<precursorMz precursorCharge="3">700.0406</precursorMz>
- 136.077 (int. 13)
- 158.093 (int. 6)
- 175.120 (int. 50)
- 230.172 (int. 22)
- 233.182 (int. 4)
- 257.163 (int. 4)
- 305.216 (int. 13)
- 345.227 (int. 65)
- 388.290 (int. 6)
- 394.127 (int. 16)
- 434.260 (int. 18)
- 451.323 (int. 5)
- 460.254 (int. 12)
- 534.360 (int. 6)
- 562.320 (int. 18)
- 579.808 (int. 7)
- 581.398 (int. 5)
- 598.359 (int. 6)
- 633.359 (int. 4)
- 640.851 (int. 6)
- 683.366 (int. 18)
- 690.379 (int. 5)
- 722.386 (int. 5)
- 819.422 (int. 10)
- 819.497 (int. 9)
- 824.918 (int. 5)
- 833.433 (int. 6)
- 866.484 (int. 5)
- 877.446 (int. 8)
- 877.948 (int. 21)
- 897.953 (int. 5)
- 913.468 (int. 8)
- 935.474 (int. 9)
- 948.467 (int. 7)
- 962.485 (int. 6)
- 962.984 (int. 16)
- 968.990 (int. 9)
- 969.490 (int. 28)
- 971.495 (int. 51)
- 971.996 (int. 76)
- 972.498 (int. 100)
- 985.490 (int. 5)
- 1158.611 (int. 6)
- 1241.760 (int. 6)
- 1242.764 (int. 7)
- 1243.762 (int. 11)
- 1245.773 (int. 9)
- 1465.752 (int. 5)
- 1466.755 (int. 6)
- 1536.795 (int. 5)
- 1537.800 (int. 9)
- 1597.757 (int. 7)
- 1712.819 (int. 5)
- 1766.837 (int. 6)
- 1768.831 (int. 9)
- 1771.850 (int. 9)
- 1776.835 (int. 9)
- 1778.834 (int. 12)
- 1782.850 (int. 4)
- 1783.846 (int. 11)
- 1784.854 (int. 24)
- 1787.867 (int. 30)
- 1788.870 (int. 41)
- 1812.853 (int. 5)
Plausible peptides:
1) [+304.2071]-EQAGEEEK[+304.2071]EDAVR (99%)
Modified residues: a TMTpro tag on the N-terminus and a TMTpro tag on K8; Formula: C75[13C]14H146N20[15N]4O33; Mass error: +7.8 ppm; Explained intensity: 26%; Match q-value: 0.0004; Source protein: Sodium channel protein type 2 subunit alpha (Scn2a, B1AWN6); Location: 512-524; Protein's organism: Mus musculus; Measured neutral mass: 2097.100 Da; Residues the ladder does not order: E7-E9, A11-V12
Ion assignments: 175.120: y1 | 345.227: y3 | 460.254: y4 | 1465.752: y10 | 1536.795: y11 | 434.260: b1 | 562.320: b2 | 633.359: b3 | 690.379: b4 | 819.422: b5 | 948.467: b6 | 877.446: b10++ | 158.093: y1-NH3 | 257.163: y2-NH3 | 305.216: whole tag | 1466.755: y10 M+1 | 1537.800: y11 M+1

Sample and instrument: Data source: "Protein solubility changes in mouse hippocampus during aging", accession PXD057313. The sample derives from Mus musculus. The sample: run type: fraction series; material: hippocampus; fraction: 7. Proteins were digested with trypsin. The measurements used Orbitrap Exploris 480 as the mass spectrometer and HCD for fragmentation.